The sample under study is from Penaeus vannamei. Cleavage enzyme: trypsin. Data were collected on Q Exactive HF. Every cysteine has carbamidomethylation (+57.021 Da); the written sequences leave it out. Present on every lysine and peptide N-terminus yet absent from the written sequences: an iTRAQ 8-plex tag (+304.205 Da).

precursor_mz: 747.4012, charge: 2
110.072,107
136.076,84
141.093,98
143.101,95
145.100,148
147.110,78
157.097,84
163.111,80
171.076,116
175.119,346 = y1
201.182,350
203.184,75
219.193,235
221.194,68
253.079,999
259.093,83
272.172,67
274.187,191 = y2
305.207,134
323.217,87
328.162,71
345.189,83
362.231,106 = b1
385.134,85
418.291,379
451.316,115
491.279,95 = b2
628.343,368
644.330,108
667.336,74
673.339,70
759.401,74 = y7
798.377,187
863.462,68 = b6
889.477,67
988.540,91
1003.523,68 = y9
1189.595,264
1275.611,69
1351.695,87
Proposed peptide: GEMLGAVEEVR - 0.99
Modifications: only the fixed ones | Precursor mass error: +1.1 ppm | Observed mass: 1492.788 Da | Residues the ladder does not order: M3-L4, G5-A6, V7-E9